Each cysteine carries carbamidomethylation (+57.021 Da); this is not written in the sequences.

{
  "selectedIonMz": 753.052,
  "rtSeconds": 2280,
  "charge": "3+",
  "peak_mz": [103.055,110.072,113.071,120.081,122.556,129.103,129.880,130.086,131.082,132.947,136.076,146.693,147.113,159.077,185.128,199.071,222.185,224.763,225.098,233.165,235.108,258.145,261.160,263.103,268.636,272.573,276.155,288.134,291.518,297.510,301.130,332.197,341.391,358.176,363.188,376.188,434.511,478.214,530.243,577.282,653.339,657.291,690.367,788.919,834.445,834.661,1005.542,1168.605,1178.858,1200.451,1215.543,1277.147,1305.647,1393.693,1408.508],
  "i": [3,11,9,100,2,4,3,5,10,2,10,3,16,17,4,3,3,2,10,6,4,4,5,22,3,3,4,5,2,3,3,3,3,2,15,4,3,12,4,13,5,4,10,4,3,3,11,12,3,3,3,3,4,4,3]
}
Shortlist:
* GTFDFLALSHYTTILVDSEK: 0.99
Mods: none; Molecular formula: C104H157N23O33; Explained intensity: 79%; Bonds covered: 11 of 19; Organism: Homo sapiens; Observed mass: 2256.134 Da; Order not fixed by the main ion series: G1-T2, F3-L6, A7-S9, T12-I14
Assigned peaks:
mz,ion
110.072,Imm-H
120.081,Imm-F
129.103,y1-H2O+
130.086,y1-NH3+
131.082,a2+
136.076,Imm-Y
147.113,y1+
159.077,b2+
185.128,int. LA
225.098,int. SH
233.165,int. FL-CO
235.108,int. FD-CO
258.145,y2-H2O+
261.160,int. FL
263.103,int. FD
276.155,y2+
288.134,b3-H2O+
301.130,int. HY
332.197,int. FLA
363.188,y3+
376.188,int. DFL
478.214,y4+
577.282,y5+
653.339,y11++
690.367,y6+
788.919,y14++
1005.542,y9+
1168.605,y10+

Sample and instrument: Sample source (organism): Homo sapiens. Sample conditions: method: PRM, Q Exactive, gel band 75-150 kDa; material: recombinant human full-length alpha-Klotho protein (control). Frag. method: HCD.